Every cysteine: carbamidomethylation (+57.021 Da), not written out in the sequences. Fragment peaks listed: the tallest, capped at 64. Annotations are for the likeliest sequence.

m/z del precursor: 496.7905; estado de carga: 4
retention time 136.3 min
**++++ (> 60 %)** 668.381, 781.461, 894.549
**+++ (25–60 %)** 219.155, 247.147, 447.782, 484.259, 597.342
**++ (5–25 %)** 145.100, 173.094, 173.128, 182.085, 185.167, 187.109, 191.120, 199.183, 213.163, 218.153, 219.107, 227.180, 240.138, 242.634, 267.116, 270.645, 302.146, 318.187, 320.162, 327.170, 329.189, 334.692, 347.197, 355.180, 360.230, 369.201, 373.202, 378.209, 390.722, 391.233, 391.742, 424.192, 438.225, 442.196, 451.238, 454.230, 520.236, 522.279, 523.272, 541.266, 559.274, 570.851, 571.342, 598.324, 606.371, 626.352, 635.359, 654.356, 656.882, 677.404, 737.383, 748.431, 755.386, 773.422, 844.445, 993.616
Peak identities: {"145.100": "TA-CO internal", "173.094": "TA internal", "185.167": "VL-CO internal", "187.109": "VS internal", "199.183": "LI-CO internal", "213.163": "VL internal", "218.153": "y2", "227.180": "LI internal", "240.138": "b2-H2O", "242.634": "y4++", "247.147": "FV internal", "318.187": "AFV internal", "320.162": "TAF internal", "329.189": "y3-H2O", "334.692": "y6++", "347.197": "y3", "360.230": "FVL internal", "378.209": "b7-H2O++", "391.233": "y7++", "447.782": "y8++", "451.238": "ALHE internal", "454.230": "b4-H2O", "484.259": "y4", "541.266": "b5-H2O", "559.274": "b5", "570.851": "y10++", "597.342": "y5", "606.371": "y11++", "654.356": "b6-H2O", "656.882": "y12++", "668.381": "y6", "748.431": "y14-NH3++", "755.386": "b7-H2O", "773.422": "b7", "781.461": "y7", "844.445": "b8", "894.549": "y8", "993.616": "y9"}
Best candidate: EKDVSLTAFVLIALHEAK (0.99)
Calculated monoisotopic mass: 1983.1041 Da | Share of listed intensity explained: 74% | Backbone bonds with an ion: 12 of 17 | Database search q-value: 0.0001

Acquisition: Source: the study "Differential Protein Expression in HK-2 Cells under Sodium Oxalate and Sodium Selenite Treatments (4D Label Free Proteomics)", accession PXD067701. In terms of species, the sample is from Homo sapiens. Sample conditions: strain: HK-2; material: cells; treatment: sodium oxalate. Protein digestion was performed with trypsin. The spectra come from Q Exactive, and fragmentation was by HCD.